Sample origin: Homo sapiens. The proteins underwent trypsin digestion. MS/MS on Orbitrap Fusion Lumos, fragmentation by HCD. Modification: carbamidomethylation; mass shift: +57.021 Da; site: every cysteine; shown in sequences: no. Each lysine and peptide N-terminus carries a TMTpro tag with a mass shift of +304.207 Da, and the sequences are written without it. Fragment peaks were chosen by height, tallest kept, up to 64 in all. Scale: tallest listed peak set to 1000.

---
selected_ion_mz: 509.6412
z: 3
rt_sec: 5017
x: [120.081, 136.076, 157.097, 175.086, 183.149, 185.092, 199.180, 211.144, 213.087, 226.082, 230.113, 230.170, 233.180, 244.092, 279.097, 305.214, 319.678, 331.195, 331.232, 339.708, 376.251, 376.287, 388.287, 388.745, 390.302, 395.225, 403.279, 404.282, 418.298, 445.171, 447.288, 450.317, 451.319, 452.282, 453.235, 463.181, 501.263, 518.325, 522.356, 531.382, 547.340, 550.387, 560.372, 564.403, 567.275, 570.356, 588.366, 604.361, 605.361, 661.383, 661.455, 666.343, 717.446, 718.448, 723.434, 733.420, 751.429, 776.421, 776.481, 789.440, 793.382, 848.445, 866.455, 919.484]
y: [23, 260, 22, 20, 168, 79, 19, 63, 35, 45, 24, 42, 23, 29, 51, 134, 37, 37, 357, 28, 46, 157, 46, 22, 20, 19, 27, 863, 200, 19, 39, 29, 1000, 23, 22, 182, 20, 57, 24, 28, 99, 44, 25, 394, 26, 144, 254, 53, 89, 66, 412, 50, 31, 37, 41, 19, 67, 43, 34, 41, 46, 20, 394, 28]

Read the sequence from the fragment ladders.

The precursor sits at m/z 509.6412 with charge 3+, so the neutral mass is 1525.902 Da.

y ions, from the C-terminus, starting at water plus a proton (19.018):
y1 451.319: +432.301 = K(+304.21)
y2 564.403: +113.084 = L/I
y3 661.455: +97.052 = P
y4 776.481: +115.026 = D
End of the y ladder to MH+: 750.43 = a gap (residues unknown)

b series, reading in from the N-terminus, initial value a proton (1.007):
b1 404.282: +403.275 = V with the terminal +304.21
b3 588.366: +184.084 = tentatively P + S, order unknown
b4 751.429: +163.063 = Y
b5 866.455: +115.026 = D
Last b ion to whole peptide (MH+, less water): 642.44 = a gap (residues unknown)

These singly charged ions give only part of the sequence: V[184.084]YDPLK. Mass does not tell L from I, so L stands for either.

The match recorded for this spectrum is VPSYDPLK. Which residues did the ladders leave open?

PS accounts for the 184.084 gap (calc. 184.085).
Its calculated mass is 1525.900 Da, and the precursor gives 1525.902.

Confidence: high, 99%
Ions assigned: 136.08 -> imm. Y, 157.10 -> PS-CO internal, 183.15 -> PL-CO internal, 185.09 -> PS internal, 211.14 -> PL internal, 213.09 -> DP internal, 279.10 -> YD internal, 305.21 -> cleaved tag, 331.23 -> y3^2, 376.29 -> a1, 388.75 -> y4^2, 404.28 -> b1, 451.32 -> y1, 463.18 -> PSYD internal, 560.37 -> a3, 564.40 -> y2, 570.36 -> b3-H2O, 588.37 -> b3, 661.46 -> y3, 723.43 -> a4, 733.42 -> b4-H2O, 751.43 -> b4, 776.48 -> y4, 848.45 -> b5-H2O, 866.46 -> b5